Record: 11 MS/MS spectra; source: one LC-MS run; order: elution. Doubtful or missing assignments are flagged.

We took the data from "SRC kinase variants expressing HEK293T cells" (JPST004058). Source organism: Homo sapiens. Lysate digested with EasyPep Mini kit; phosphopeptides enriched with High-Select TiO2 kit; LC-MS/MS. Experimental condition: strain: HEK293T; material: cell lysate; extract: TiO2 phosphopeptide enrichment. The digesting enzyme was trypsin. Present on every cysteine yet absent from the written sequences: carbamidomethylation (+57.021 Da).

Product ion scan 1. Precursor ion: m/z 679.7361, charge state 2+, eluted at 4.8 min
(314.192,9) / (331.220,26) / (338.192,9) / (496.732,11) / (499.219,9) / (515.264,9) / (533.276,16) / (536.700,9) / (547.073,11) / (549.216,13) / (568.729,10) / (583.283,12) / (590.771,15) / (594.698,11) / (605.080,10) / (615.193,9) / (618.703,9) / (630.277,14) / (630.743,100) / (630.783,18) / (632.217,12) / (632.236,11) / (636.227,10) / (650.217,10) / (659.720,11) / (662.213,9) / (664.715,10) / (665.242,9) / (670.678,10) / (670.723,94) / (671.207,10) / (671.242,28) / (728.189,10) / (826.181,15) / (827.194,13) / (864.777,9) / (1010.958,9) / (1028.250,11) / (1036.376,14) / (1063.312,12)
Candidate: SHY(ph)Y(ph)DSDRR
Estimated probability: 0.55
Competing matches: S(ph)HYY(ph)DSDRR (prob. 0.20); S(ph)HY(ph)YDSDRR (prob. 0.10)
Ion assignments, taking the likeliest candidate: 314.192 -> y2-NH3, 331.220 -> y2, 515.264 -> y4-H2O, 533.276 -> y4, 630.743 -> prec-H3PO4++, 636.227 -> y8++, 670.723 -> prec-H2O++, 671.207 -> prec-NH3++, 826.181 -> b5, 1028.250 -> b7

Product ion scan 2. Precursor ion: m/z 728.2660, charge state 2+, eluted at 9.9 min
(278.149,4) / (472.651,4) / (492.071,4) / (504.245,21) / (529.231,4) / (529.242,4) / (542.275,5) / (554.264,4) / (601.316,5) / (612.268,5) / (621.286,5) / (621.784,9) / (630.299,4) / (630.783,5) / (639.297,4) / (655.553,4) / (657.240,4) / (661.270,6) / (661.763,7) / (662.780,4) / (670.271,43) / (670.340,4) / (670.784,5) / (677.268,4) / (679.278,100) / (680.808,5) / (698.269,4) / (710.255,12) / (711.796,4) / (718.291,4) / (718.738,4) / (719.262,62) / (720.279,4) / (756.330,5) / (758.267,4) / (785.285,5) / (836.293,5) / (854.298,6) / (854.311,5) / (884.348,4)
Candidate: ERSSS(ph)ASS(ph)PEMK
Estimated probability: 0.30
Competing matches: ERS(ph)SSASS(ph)PEMK (prob. 0.25); ERSS(ph)SASS(ph)PEMK (prob. 0.25); ERSSSAS(ph)S(ph)PEMK (prob. 0.05)
Ion assignments, taking the likeliest candidate: 278.149 -> y2, 504.245 -> y4, 529.231 -> b5-H3PO4, 679.278 -> prec-H3PO4++, 719.262 -> prec-H2O++, 758.267 -> y6, 785.285 -> b7, 854.298 -> b8-H3PO4

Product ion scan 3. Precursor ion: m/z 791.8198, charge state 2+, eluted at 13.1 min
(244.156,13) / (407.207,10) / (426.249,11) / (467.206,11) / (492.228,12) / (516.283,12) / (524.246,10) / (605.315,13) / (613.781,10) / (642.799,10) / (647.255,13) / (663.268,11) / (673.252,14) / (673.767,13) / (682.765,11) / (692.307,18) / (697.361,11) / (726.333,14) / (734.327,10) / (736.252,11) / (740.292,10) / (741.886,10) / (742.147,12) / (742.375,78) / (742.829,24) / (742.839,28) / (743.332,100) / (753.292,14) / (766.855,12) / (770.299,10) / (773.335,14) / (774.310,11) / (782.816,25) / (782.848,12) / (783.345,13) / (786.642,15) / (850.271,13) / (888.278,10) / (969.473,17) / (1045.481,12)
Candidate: SNGHAS(ph)TDQLSEEK
Estimated probability: 0.70
Competing matches: SNGHAST(ph)DQLSEEK (prob. 0.15)
Ion assignments, taking the likeliest candidate: 467.206 -> b5, 492.228 -> y4, 605.315 -> y5, 613.781 -> y11-H3PO4++, 682.765 -> y12-NH3++, 742.839 -> prec-H3PO4++, 782.816 -> prec-H2O++, 850.271 -> b8

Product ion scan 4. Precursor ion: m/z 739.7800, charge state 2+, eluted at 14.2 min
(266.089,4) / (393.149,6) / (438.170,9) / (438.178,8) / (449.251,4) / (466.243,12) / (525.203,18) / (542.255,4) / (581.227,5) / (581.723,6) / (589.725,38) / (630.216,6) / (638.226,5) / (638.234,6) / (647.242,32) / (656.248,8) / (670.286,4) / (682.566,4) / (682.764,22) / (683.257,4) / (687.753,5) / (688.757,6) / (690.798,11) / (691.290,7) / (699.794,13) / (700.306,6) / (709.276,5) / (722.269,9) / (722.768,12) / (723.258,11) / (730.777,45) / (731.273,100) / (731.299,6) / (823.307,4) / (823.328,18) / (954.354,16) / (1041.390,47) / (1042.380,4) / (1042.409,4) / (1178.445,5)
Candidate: NADHSMNY(ph)QYR
Estimated probability: 0.95
Competing matches: none
Precursor mass error: +0.6 ppm
Ion assignments: 438.170 -> b4, 466.243 -> y3, 525.203 -> b5, 589.725 -> y8++, 638.234 -> b6-H2O, 647.242 -> y9++, 656.248 -> b6, 682.764 -> y10++, 690.798 -> prec-H3PO4++, 709.276 -> y4, 730.777 -> prec-H2O++, 731.273 -> prec-NH3++, 823.307 -> y5, 954.354 -> y6, 1041.390 -> y7, 1178.445 -> y8

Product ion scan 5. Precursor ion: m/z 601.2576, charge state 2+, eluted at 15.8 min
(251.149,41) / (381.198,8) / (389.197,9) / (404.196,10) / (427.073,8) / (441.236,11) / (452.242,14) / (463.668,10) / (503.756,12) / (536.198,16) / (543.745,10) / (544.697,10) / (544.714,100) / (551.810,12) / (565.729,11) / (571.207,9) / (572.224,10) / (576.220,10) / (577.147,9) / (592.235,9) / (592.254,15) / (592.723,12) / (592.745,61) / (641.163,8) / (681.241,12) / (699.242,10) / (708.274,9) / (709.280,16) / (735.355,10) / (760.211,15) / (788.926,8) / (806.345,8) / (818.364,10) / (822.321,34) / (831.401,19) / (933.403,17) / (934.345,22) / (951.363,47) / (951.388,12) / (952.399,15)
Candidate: IHENGY(ph)NFK
Estimated probability: 0.99
Competing matches: none
Precursor mass error: +3.5 ppm
Ion assignments: 251.149 -> b2, 536.198 -> y8-NH3++, 544.714 -> y8++, 592.254 -> prec-H2O++, 592.745 -> prec-NH3++, 708.274 -> y5, 822.321 -> y6, 934.345 -> y7-NH3, 951.363 -> y7

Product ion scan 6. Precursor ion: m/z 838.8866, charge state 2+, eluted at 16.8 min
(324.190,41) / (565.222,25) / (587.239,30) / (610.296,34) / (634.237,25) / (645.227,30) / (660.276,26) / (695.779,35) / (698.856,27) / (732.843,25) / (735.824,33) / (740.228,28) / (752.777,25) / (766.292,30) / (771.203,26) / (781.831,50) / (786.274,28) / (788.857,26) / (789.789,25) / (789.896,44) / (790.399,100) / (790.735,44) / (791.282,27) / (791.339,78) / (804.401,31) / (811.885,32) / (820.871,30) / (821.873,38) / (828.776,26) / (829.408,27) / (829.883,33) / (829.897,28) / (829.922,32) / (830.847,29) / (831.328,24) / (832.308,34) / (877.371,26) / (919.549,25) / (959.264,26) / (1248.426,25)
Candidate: S(ph)RSPGSPVGEGTGSPPK
Estimated probability: 0.35
Competing matches: SRS(ph)PGSPVGEGTGSPPK (prob. 0.20); SRSPGS(ph)PVGEGTGSPPK (prob. 0.05)
Ion assignments, taking the likeliest candidate: 324.190 -> y3-NH3, 565.222 -> b5, 634.237 -> b6-H2O, 660.276 -> b14-NH3++, 789.896 -> prec-H3PO4++, 829.408 -> y9, 829.883 -> prec-H2O++, 831.328 -> b8-NH3

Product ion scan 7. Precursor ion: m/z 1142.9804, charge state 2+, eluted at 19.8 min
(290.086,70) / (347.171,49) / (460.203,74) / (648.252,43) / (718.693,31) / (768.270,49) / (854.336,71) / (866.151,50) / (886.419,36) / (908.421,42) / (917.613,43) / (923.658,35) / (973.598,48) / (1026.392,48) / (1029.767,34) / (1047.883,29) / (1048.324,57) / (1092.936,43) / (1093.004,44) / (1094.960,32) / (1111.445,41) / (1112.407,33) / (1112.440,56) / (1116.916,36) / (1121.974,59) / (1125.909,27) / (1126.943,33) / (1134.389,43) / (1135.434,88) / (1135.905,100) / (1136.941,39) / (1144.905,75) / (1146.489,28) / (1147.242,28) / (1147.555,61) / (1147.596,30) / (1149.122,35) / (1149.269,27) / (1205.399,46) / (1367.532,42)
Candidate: WLNSGRGDEASEEGQNGSS(ph)PK
Estimated probability: 0.45
Competing matches: WLNSGRGDEASEEGQNGS(ph)SPK (prob. 0.10); WLNSGRGDEAS(ph)EEGQNGSSPK (prob. 0.05)
Ion assignments, taking the likeliest candidate: 854.336 -> y8, 886.419 -> b8, 1112.440 -> y10

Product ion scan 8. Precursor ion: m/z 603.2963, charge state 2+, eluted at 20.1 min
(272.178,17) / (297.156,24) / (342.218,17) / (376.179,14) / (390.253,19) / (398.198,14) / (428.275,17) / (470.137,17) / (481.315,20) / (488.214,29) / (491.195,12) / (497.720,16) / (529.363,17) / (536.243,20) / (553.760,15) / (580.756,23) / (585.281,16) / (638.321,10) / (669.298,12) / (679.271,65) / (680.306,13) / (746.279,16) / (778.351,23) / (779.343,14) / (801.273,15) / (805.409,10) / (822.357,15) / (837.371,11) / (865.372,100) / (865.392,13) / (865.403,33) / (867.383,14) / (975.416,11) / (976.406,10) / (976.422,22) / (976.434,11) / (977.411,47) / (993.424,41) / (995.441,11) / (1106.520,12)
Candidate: VIQSVTSY(ph)TK
Estimated probability: 0.99
Competing matches: none
Precursor mass error: +3.3 ppm
Ion assignments: 488.214 -> y8-H2O++, 491.195 -> y3, 553.760 -> y9++, 679.271 -> y5, 778.351 -> y6, 865.372 -> y7, 975.416 -> y8-H2O, 976.406 -> y8-NH3, 993.424 -> y8, 1106.520 -> y9

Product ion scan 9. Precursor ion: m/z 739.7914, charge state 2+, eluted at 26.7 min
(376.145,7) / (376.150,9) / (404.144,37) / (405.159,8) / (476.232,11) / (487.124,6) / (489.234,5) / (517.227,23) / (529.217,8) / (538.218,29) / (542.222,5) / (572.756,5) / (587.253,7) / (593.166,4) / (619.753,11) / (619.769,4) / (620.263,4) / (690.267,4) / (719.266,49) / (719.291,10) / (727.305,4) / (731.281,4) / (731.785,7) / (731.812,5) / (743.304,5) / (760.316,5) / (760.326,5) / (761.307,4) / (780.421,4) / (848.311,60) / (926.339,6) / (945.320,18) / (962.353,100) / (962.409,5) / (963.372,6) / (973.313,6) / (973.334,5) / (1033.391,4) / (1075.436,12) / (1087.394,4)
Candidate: (pyro)-QEYLNEY(ph)EAEK
Estimated probability: 0.99
Competing matches: none
Precursor mass error: +2.2 ppm
Ion assignments: 376.150 -> a3, 404.144 -> b3, 476.232 -> y4, 487.124 -> int NEY(ph), 489.234 -> a4, 517.227 -> b4, 529.217 -> y8-H2O++, 538.218 -> y8++, 619.753 -> y9++, 719.266 -> y5, 731.281 -> prec-NH3++, 731.785 -> prec-NH3++ 13C, 760.316 -> b6, 848.311 -> y6, 945.320 -> y7-NH3, 962.353 -> y7, 1075.436 -> y8

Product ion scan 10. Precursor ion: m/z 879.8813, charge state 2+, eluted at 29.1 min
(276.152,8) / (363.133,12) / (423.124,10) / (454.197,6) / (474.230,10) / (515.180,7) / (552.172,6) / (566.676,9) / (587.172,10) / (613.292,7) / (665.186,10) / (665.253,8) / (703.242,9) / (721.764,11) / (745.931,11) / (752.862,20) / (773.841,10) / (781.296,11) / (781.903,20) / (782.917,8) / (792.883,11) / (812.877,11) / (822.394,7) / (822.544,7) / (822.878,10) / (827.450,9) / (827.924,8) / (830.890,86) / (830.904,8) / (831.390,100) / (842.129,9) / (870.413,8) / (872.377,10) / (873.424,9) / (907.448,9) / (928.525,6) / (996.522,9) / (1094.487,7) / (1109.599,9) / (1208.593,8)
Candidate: SS(ph)PAELSSSS(ph)QHLLR
Estimated probability: 0.35
Competing matches: SS(ph)PAELSSS(ph)SQHLLR (prob. 0.20); SS(ph)PAELSS(ph)SSQHLLR (prob. 0.10); S(ph)SPAELSSSS(ph)QHLLR (prob. 0.05)
Ion assignments, taking the likeliest candidate: 423.124 -> b4, 454.197 -> b5-H3PO4, 552.172 -> b5, 665.253 -> b6, 752.862 -> y13++, 830.890 -> prec-H3PO4++, 831.390 -> prec-H3PO4++ 13C, 996.522 -> y9-H3PO4, 1094.487 -> y9, 1109.599 -> y10-H3PO4

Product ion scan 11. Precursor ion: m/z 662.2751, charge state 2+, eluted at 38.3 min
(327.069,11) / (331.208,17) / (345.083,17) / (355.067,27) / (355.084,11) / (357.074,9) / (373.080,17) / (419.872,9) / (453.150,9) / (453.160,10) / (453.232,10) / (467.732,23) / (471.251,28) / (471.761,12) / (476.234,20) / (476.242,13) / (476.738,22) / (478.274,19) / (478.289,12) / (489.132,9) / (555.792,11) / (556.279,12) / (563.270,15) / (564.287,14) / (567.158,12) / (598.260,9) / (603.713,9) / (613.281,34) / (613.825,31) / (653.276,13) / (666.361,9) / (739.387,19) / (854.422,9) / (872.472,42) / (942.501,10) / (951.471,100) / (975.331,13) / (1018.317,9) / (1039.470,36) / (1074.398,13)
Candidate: EY(ph)PDFNFVGR
Estimated probability: 0.99
Competing matches: none
Precursor mass error: +1.8 ppm
Ion assignments: 331.208 -> y3, 345.083 -> a2, 355.067 -> b2-H2O, 373.080 -> b2, 467.732 -> y8-NH3++, 476.234 -> y8++, 476.738 -> y8++ 13C, 478.274 -> y4, 567.158 -> b4-H2O, 613.281 -> prec-H3PO4++, 653.276 -> prec-H2O++, 739.387 -> y6, 854.422 -> y7, 951.471 -> y8, 975.331 -> b7-H2O, 1074.398 -> b8-H2O